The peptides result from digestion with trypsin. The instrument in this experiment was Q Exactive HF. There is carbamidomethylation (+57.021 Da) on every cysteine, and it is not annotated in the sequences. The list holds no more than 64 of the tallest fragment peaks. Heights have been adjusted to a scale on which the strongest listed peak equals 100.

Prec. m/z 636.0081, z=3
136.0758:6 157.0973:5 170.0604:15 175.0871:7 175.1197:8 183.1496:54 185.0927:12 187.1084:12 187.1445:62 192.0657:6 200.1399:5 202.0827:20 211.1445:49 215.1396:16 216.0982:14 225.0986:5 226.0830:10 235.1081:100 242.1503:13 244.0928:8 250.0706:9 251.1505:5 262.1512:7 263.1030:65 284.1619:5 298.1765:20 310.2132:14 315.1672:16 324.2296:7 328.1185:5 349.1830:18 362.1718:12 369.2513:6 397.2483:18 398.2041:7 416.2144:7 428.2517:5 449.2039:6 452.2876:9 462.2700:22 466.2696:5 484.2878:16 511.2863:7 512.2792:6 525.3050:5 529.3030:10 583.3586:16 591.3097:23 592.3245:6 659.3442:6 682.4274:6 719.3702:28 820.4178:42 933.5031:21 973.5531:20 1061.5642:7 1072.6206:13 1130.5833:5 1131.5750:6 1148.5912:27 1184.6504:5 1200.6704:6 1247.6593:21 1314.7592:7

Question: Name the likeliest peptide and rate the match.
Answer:
1. DFVSPIVSQLTQELSSR (99%)

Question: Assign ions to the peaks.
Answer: 157.10 int SP-CO, 175.12 y1, 183.15 int PI-CO, 185.09 int SP, 187.11 int VS, 211.14 int PI, 216.10 int SQ, 235.11 a2, 242.15 int QL, 262.15 y2, 263.10 b2, 284.16 int VSP, 298.18 int SPI, 310.21 int PIV, 315.17 int VSQ, 349.18 y3, 362.17 b3, 397.25 int VSPI, 428.25 int IVSQ, 449.20 b4, 462.27 y4, 525.31 int PIVSQ, 591.31 y5, 659.34 b6, 719.37 y6, 820.42 y7, 933.50 y8, 1061.56 y9, 1130.58 y10-H2O, 1131.58 y10-NH3, 1148.59 y10, 1247.66 y11
Apparently also in the isolation window: TISNLLENEPIIQVGSFVVSHLK (4+, m/z 635.11): 215.14 b2, 416.21 b4, 484.29 y4, 529.30 b5, 583.36 y5, 682.43 y6, 973.55 y9, 1072.62 y10, 1200.67 y11